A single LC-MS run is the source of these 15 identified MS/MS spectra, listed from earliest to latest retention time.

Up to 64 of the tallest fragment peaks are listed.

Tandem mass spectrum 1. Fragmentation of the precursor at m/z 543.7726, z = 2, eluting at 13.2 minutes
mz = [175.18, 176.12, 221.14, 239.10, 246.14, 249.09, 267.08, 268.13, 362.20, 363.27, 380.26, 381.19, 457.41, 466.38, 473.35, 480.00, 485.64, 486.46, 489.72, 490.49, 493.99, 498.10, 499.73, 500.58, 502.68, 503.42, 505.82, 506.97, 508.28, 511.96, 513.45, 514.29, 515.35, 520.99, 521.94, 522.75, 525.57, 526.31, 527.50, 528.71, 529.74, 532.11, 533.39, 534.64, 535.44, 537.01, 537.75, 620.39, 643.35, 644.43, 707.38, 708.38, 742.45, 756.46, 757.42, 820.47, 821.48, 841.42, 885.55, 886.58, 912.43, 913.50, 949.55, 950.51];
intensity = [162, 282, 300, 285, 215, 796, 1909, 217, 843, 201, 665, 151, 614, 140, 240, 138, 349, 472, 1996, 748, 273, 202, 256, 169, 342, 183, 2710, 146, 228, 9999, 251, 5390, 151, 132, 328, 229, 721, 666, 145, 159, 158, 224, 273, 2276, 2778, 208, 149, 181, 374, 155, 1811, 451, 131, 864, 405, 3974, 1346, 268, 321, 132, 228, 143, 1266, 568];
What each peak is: y1 at 175.18; y2 at 246.14; y4 at 473.35; y6 at 707.38; y7 at 820.47; y8 at 949.55; b2 at 267.08; b3 at 380.26; b7 at 841.42; b8 at 912.43; b2-H2O at 249.09; b3-H2O at 362.20; a2 at 239.10; p-H2O^2 at 534.64; b3-H2O 13C at 363.27; b3 13C at 381.19; y6 13C at 708.38; y7 13C at 821.48; b8 13C at 913.50; y8 13C at 950.51
Likeliest peptide: HEISM(+15.99)QVAR (99%)
Modified residues: oxidation on M5
Order not fixed by the main ion series: S4-M5, Q6-V7

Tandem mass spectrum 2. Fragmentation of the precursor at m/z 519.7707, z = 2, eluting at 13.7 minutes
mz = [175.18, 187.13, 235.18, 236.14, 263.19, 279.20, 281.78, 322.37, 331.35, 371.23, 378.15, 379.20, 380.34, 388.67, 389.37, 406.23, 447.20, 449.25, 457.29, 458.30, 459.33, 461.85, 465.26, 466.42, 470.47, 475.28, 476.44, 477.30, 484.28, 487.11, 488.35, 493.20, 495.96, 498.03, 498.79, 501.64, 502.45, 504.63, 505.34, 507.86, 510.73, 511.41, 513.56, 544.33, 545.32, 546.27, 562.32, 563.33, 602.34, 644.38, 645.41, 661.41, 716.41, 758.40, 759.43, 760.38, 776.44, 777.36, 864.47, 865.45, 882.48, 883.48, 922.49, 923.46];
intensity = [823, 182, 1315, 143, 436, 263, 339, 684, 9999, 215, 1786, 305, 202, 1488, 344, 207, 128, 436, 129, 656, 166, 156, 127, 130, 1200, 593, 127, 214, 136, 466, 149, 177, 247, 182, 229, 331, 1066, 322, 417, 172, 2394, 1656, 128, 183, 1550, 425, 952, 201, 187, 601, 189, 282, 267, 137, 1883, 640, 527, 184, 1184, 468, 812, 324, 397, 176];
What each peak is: y1 at 175.18; y4 at 475.28; y5 at 562.32; y5^2 at 281.78; y6 at 661.41; y7 at 776.44; y7^2 at 388.67; y8^2 at 470.47; b2 at 263.19; b3 at 378.15; b4 at 477.30; b8 at 864.47; y3-NH3 at 371.23; y4-NH3 at 458.30; y5-NH3 at 545.32; y6-NH3 at 644.38; y7-NH3 at 759.43; y8-NH3 at 922.49; a2 at 235.18; a4 at 449.25; y2 or y6^2 at 331.35; p-H2O^2 at 510.73; b3 13C at 379.20; y4 13C at 476.44; y5 13C at 563.33; y6-NH3 13C at 645.41; y7-NH3 13C at 760.38; y7 13C at 777.36; b8 13C at 865.45; y8-NH3 13C at 923.46
Likeliest peptide: VYDVSSGRR (99%)
Modified residues: none
Order not fixed by the main ion series: S6-R8

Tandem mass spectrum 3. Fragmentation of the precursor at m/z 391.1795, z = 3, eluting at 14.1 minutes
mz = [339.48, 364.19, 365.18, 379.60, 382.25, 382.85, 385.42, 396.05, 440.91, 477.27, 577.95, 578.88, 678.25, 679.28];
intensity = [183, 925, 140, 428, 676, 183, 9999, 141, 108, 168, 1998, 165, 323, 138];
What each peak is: y3 at 364.19; y4 at 477.27; b5-NH3 at 678.25; p-H2O^3 at 385.42; y3 13C at 365.18; b5-NH3 13C at 679.28
Likeliest peptide: QYKC(+57.02)DIC(+57.02)GK (90%)
Modified residues: carbamidomethylation on C4 and carbamidomethylation on C7
Order not fixed by the main ion series: Q1-D5, C7-K9

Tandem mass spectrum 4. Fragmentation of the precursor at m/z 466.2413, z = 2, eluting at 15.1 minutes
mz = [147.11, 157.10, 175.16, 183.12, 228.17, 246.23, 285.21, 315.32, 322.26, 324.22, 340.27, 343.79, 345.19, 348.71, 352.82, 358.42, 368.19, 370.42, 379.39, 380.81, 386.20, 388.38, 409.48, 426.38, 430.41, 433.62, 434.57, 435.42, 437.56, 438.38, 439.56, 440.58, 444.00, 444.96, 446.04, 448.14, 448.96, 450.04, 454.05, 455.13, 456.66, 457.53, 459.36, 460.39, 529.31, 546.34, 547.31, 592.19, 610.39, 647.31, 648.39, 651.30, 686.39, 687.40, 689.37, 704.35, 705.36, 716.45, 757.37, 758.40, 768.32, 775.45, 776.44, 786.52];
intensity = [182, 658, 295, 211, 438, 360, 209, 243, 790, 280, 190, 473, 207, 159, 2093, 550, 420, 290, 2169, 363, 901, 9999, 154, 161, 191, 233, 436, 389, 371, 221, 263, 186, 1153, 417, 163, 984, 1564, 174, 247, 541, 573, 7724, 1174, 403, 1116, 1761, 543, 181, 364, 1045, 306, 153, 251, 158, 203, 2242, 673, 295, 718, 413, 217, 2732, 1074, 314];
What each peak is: y1 at 175.16; y2 at 322.26; y3 at 459.36; y4 at 546.34; y5 at 647.31; y5^2 at 324.22; y6 at 704.35; y6^2 at 352.82; y7 at 775.45; y7^2 at 388.38; b3 at 228.17; b4 at 285.21; b5 at 386.20; b7 at 610.39; y4-NH3 at 529.31; y6-H2O at 686.39; b5-H2O at 368.19; b8^2 or y7-H2O^2 at 379.39; p-H2O^2 at 457.53; y3 13C at 460.39; y4 13C at 547.31; y5 13C at 648.39; y6 13C at 705.36; y7 13C at 776.44
Likeliest peptide: GVAGTSHFR (99%)
Modified residues: none
Order not fixed by the main ion series: G1-V2

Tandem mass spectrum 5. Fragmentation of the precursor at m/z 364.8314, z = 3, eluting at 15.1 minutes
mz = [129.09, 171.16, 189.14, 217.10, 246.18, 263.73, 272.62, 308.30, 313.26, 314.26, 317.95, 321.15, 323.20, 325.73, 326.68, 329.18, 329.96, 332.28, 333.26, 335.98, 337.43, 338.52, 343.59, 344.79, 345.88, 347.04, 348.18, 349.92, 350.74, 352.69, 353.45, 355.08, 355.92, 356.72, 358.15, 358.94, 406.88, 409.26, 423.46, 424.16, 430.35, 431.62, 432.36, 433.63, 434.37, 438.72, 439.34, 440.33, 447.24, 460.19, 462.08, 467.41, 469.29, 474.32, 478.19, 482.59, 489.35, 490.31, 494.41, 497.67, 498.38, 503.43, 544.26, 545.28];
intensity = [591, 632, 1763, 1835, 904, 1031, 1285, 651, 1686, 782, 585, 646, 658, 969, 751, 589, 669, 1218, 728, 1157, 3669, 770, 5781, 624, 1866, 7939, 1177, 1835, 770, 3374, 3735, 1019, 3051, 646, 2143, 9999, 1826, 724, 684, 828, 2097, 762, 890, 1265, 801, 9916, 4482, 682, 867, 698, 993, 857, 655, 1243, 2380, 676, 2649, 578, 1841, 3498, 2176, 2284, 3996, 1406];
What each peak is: y3 at 447.24; y4 at 544.26; y4^2 at 272.62; y5^2 at 308.30; y7^2 at 438.72; y8^2 at 503.43; b2 at 217.10; b4 at 478.19; y1-H2O at 129.09; a2 at 189.14; p-H2O^3 at 358.94; y4 13C at 545.28
Likeliest peptide: SEM(+15.99)NAPYHK (95%)
Modified residues: oxidation on M3
Order not fixed by the main ion series: M3-N4, Y7-K9

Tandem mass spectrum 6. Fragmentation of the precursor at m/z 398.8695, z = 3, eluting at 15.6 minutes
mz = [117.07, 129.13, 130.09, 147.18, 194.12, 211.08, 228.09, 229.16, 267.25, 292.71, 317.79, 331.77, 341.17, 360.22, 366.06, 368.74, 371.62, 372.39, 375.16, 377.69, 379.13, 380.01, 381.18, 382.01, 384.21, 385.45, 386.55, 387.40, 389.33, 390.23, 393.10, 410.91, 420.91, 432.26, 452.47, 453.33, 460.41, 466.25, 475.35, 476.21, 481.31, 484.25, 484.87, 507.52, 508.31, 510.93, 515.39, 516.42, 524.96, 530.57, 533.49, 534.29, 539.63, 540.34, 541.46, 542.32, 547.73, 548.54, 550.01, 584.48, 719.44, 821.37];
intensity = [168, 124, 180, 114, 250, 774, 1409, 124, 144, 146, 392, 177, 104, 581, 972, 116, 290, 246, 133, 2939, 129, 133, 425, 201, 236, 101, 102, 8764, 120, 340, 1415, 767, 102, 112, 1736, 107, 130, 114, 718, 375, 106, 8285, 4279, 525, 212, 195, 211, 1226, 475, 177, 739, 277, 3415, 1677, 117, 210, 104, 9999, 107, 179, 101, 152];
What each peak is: y4 at 533.49; y6^2 at 410.91; y7^2 at 484.25; y8^2 at 548.54; y8^3 at 366.06; b2 at 228.09; b8^2 at 524.96; y4-H2O at 515.39; y7-H2O^2 at 475.35; b2-NH3 at 211.08; p-H2O^3 at 393.10; y4 13C at 534.29
Likeliest peptide: VQM(+15.99)TWTREK (99%)
Modified residues: oxidation on M3
Order not fixed by the main ion series: T4-W5, T6-E8

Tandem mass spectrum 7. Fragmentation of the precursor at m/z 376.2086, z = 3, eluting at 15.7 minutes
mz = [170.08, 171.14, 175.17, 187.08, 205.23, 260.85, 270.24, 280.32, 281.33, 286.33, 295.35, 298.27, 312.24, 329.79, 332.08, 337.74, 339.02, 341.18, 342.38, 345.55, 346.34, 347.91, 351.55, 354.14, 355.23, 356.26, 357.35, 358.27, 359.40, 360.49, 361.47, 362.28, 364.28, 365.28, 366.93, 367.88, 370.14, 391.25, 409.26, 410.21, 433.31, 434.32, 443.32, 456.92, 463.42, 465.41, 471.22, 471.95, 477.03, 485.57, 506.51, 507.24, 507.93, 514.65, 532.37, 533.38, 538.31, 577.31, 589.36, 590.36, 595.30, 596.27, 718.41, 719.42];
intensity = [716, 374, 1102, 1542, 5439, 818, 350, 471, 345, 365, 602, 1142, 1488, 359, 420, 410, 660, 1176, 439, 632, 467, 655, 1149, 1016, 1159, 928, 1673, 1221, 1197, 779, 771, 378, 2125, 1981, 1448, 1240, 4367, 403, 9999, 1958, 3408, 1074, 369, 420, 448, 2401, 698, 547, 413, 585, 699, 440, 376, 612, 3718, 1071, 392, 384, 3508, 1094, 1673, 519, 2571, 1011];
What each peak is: y1 at 175.17; y2 at 312.24; y3 at 409.26; y3^2 at 205.23; y4 at 538.31; y5 at 595.30; y5^2 at 298.27; y6^2 at 347.91; b2 at 270.24; b3 at 433.31; b4 at 532.37; b5 at 589.36; b6 at 718.41; y3-H2O at 391.25; y4-H2O^2 at 260.85; p-H2O^3 at 370.14; y3 13C at 410.21; b3 13C at 434.32; b4 13C at 533.38; b5 13C at 590.36; y5 13C at 596.27; b6 13C at 719.42
Likeliest peptide: RLYVGEPHR (99%)
Modified residues: none
Order not fixed by the main ion series: R1-L2

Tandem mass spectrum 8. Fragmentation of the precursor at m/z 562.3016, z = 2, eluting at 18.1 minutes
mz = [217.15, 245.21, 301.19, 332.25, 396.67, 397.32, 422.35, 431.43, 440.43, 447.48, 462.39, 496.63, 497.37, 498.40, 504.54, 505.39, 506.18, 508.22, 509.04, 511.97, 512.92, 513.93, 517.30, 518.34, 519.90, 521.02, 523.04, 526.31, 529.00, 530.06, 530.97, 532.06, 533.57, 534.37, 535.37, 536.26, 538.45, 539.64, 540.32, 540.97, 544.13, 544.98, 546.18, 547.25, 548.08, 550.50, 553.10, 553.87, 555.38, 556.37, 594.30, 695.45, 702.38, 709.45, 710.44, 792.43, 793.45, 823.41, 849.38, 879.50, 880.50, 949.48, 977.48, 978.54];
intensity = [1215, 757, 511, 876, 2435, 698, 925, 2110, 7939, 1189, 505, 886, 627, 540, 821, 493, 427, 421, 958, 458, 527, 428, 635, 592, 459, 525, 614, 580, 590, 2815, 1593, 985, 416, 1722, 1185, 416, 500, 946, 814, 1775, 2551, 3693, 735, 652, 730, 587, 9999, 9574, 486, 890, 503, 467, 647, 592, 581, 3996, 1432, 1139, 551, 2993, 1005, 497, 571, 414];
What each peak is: y4 at 594.30; y5 at 695.45; y6 at 792.43; y6^2 at 396.67; y7 at 879.50; y7^2 at 440.43; b2 at 245.21; b3 at 332.25; b5 at 530.06; b8 at 949.48; a2 at 217.15; y3 or y7-H2O^2 at 431.43; p-H2O^2 at 553.10; y6 13C at 793.45; y7 13C at 880.50
Likeliest peptide: MLSPTYKQR (99%)
Modified residues: none
Order not fixed by the main ion series: M1-L2, Y6-Q8

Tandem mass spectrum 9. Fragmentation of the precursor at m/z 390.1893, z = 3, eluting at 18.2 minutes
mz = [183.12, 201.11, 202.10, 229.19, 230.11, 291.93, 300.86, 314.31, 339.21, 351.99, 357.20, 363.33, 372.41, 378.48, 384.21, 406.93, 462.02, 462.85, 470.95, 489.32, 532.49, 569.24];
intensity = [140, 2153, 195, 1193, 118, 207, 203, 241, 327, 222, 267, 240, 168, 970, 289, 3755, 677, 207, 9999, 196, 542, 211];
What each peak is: y4 at 569.24; y5^2 at 363.33; y6^2 at 406.93; y7^2 at 470.95; y7^3 at 314.31; y8^3 at 351.99; b2 at 229.19; b3 at 357.20; b5^2 at 300.86; b3-H2O at 339.21; a2 at 201.11
Likeliest peptide: DLQSRSC(+57.02)FR (99%)
Modified residues: carbamidomethylation on C7
Order not fixed by the main ion series: S6-R9

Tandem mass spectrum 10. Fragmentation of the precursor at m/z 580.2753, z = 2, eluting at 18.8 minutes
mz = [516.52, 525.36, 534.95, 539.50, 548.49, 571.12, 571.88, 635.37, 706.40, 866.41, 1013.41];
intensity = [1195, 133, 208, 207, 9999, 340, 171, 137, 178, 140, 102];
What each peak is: b5 at 635.37; b6 at 706.40; b7 at 866.41; b8 at 1013.41; p-H2O^2 at 571.12
Likeliest peptide: M(+15.99)RAFLAC(+57.02)M(+15.99)K (90%)
Modified residues: oxidation on M1, carbamidomethylation on C7 and oxidation on M8
Order not fixed by the main ion series: M1-L5

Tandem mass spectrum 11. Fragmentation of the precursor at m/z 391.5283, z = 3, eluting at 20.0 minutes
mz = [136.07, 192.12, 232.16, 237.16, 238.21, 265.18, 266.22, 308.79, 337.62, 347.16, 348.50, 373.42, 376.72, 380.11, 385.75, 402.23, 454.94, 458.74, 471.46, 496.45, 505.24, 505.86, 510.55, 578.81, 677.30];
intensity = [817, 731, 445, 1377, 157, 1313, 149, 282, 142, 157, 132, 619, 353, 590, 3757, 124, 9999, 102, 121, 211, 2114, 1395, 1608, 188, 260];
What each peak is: y2 at 232.16; y5^2 at 308.79; y6^2 at 373.42; y7^2 at 454.94; y8^2 at 505.24; b2 at 265.18; y8-H2O^2 at 496.45; a2 at 237.16; p-H2O^3 at 385.75; immonium Y at 136.07
Likeliest peptide: YTYERIDGR (99%)
Modified residues: none
Order not fixed by the main ion series: R5-D7, G8-R9

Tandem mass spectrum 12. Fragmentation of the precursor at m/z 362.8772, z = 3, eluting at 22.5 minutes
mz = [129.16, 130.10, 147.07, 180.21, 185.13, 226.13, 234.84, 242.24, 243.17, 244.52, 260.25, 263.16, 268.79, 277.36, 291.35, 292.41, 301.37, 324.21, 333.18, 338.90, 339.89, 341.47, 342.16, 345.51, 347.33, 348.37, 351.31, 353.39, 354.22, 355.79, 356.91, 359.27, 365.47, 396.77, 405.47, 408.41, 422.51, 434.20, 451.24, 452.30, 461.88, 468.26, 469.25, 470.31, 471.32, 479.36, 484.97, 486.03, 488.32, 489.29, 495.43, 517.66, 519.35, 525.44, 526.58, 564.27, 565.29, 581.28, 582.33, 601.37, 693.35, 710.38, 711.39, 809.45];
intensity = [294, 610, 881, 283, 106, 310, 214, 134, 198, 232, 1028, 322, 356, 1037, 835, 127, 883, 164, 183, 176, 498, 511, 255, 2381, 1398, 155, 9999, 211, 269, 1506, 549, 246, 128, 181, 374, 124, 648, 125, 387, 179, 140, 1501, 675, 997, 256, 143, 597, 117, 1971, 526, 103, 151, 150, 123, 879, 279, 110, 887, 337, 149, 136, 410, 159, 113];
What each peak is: y1 at 147.07; y2 at 260.25; y3 at 359.27; y4 at 488.32; y5^2 at 301.37; y7^2 at 422.51; y1-H2O at 129.16; y1-NH3 at 130.10; y3-NH3 at 342.16; b2-H2O at 226.13; b4-H2O at 468.26; b5-H2O at 581.28; b5-H2O^2 at 291.35; b6-H2O at 710.38; b6-H2O^2 at 355.79; y8-H2O^2 or y4-H2O at 470.31; y4 13C at 489.29; b6-H2O 13C at 711.39
Likeliest peptide: ENNKLEVLK (99%)
Modified residues: none
Order not fixed by the main ion series: E1-N2, N3-K4

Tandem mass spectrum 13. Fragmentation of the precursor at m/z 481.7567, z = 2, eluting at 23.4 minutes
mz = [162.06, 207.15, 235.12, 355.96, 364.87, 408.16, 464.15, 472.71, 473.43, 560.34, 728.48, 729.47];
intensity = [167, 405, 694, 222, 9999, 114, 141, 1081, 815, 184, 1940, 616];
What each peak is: y5 at 560.34; y7 at 728.48; y7^2 at 364.87; b2 at 235.12; y7-H2O^2 at 355.96; a2 at 207.15; p-H2O^2 at 472.71; y7 13C at 729.47
Likeliest peptide: FSPANTGIR (90%)
Modified residues: none
Order not fixed by the main ion series: F1-S2, P3-A4, N5-R9

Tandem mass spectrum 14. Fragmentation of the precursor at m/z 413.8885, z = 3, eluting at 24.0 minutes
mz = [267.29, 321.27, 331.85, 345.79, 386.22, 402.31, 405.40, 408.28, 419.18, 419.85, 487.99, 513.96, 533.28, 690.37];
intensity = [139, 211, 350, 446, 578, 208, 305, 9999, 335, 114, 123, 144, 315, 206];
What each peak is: y3 at 386.22; b5-NH3 at 690.37; p-H2O^3 at 408.28
Likeliest peptide: QHRWVFPNR (90%)
Modified residues: none
Order not fixed by the main ion series: Q1-F6, P7-R9

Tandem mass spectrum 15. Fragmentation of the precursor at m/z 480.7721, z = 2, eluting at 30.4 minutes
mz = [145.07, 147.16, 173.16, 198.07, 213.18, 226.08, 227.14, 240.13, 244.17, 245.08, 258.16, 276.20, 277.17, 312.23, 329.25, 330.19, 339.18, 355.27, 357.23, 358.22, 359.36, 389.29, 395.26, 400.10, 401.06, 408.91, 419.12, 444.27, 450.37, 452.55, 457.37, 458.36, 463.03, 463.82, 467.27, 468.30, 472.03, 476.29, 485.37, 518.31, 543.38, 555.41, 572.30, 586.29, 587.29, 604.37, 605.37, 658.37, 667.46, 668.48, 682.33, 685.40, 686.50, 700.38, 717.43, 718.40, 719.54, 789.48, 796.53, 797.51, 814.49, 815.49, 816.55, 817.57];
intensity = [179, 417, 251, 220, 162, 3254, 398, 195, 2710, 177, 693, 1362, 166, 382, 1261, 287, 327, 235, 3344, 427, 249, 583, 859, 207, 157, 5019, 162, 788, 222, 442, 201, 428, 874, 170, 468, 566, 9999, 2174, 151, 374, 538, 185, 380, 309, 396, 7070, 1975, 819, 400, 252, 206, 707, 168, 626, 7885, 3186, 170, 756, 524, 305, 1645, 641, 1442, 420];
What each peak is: y1 at 147.16; y2 at 276.20; y3 at 389.29; y4 at 476.29; y5 at 604.37; y6 at 717.43; y7 at 816.55; y7^2 at 408.91; b2 at 145.07; b3 at 244.17; b4 at 357.23; b6 at 572.30; b7 at 685.40; b8 at 814.49; y2-H2O at 258.16; y4-H2O at 458.36; y5-H2O at 586.29; y5-NH3 at 587.29; y6-NH3 at 700.38; b3-H2O at 226.08; b4-H2O at 339.18; b5-H2O at 467.27; b5-NH3 at 468.30; b7-H2O at 667.46; b8-H2O at 796.53; a4 at 329.25; p-H2O^2 at 472.03; b4 13C at 358.22; y5 13C at 605.37; b7 13C at 686.50; y6 13C at 718.40; b8 13C at 815.49; y7 13C at 817.57
Likeliest peptide: GSVLQSIEK (99%)
Modified residues: none
Order not fixed by the main ion series: G1-S2

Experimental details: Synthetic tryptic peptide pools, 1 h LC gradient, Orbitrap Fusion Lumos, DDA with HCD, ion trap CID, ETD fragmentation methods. Conditions of this sample: run type: standard; material: synthetic tryptic peptide pool. Method used for fragmentation: CID. Fragments were measured at unit resolution, so match them within 0.5 m/z. The sample consists of synthetic peptides.